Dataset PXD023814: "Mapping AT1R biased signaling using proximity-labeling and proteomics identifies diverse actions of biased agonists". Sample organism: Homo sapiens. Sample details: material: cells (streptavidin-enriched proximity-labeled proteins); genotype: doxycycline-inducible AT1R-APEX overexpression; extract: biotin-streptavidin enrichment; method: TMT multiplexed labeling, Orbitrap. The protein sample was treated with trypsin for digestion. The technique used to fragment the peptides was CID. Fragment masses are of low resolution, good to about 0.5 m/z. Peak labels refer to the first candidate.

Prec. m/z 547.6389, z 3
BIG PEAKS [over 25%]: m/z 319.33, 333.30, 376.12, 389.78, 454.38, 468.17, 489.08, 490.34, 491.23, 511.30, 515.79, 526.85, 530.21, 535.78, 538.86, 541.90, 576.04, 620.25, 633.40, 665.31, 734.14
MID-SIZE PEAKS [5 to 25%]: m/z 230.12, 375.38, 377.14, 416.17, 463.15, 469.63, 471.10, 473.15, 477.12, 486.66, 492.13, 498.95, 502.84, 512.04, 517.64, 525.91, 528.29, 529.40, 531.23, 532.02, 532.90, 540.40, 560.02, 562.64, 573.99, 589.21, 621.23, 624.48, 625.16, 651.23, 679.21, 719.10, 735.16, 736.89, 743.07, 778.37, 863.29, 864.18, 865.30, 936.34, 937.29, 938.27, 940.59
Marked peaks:
- 541.90: prec-H2O+++
- 376.12: y1
- 576.04: b8++
- 454.38: b6++
- 333.30: b4++
- 734.14: y4
- 491.23: y2
- 489.08: y6++
- 620.25: y3
- 665.31: b4
- 633.40: b9++
- 511.30: b7++ or b3-NH3
- 389.78: b5++
- 528.29: b3
- 863.29: y5
- 735.16: y4 iso1
- 778.37: b5
- 492.13: y2 iso1
- 377.14: y1 iso1
- 864.18: y5 iso1
- 621.23: y3 iso1
- 529.40: b3 iso1
Top hit: (tmt)-LQGHLENEDK(tmt)
Posterior probability: 99%
Modifications: a TMT 6/10/11-plex tag on the N-terminus and a TMT 6/10/11-plex tag on K10 | Formula: C65[13C]8H119N17[15N]2O23 | Monoisotopic mass: 1639.8935 Da | Error: +0.8 ppm | Matched intensity: 51% | Bonds covered: 7 of 9 | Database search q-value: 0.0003 | Protein's organism: Homo sapiens | Precursor neutral mass: 1639.895 Da | Order not fixed by the main ion series: L1-G3